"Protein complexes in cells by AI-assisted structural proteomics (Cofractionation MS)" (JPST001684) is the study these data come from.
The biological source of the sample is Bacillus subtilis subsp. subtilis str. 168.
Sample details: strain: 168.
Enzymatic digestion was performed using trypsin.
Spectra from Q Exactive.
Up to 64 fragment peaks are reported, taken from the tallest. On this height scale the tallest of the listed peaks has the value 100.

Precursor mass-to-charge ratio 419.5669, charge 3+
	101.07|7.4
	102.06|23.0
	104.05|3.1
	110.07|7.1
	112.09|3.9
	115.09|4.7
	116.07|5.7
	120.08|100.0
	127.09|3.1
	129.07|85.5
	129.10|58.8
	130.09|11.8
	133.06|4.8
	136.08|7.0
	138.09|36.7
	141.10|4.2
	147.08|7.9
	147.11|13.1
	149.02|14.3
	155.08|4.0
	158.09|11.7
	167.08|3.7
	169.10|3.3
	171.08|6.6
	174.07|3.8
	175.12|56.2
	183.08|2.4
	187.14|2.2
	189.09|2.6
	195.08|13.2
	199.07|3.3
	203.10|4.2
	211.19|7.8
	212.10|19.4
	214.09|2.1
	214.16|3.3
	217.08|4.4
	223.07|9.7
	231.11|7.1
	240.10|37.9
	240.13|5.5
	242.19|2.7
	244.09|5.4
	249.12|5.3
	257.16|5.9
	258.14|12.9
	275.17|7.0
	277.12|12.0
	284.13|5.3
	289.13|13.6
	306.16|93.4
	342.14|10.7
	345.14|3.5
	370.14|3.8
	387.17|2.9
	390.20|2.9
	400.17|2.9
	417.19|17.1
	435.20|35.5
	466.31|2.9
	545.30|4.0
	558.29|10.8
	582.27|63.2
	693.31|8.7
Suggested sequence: TDQLKLPADQK
Match confidence: 0.90
Competing matches: none
Modifications: none | Theoretical neutral mass: 1255.6772 Da | Explained intensity: 19% | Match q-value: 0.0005 | Measured neutral mass: 1255.679 Da
Interpreted peaks:
	101.07|7.4 (immonium Q)
	102.06|23.0 (unknown)
	104.05|3.1 (unknown)
	110.07|7.1 (unknown)
	112.09|3.9 (unknown)
	115.09|4.7 (unknown)
	116.07|5.7 (unknown)
	120.08|100.0 (unknown)
	127.09|3.1 (unknown)
	129.07|85.5 (unknown)
	129.10|58.8 (y1-H2O)
	130.09|11.8 (y1-NH3)
	133.06|4.8 (unknown)
	136.08|7.0 (unknown)
	138.09|36.7 (y2++)
	141.10|4.2 (unknown)
	147.08|7.9 (unknown)
	147.11|13.1 (y1)
	149.02|14.3 (unknown)
	155.08|4.0 (unknown)
	158.09|11.7 (unknown)
	167.08|3.7 (unknown)
	169.10|3.3 (unknown)
	171.08|6.6 (unknown)
	174.07|3.8 (unknown)
	175.12|56.2 (unknown)
	183.08|2.4 (unknown)
	187.14|2.2 (unknown)
	189.09|2.6 (a2)
	195.08|13.2 (unknown)
	199.07|3.3 (b2-H2O)
	203.10|4.2 (unknown)
	211.19|7.8 (unknown)
	212.10|19.4 (unknown)
	214.09|2.1 (unknown)
	214.16|3.3 (unknown)
	217.08|4.4 (b2)
	223.07|9.7 (unknown)
	231.11|7.1 (unknown)
	240.10|37.9 (unknown)
	240.13|5.5 (unknown)
	242.19|2.7 (unknown)
	244.09|5.4 (unknown)
	249.12|5.3 (unknown)
	257.16|5.9 (y2-H2O)
	258.14|12.9 (y2-NH3)
	275.17|7.0 (y2)
	277.12|12.0 (unknown)
	284.13|5.3 (unknown)
	289.13|13.6 (unknown)
	306.16|93.4 (unknown)
	342.14|10.7 (unknown)
	345.14|3.5 (b3)
	370.14|3.8 (unknown)
	387.17|2.9 (unknown)
	390.20|2.9 (y3)
	400.17|2.9 (unknown)
	417.19|17.1 (unknown)
	435.20|35.5 (unknown)
	466.31|2.9 (unknown)
	545.30|4.0 (unknown)
	558.29|10.8 (y5)
	582.27|63.2 (unknown)
	693.31|8.7 (unknown)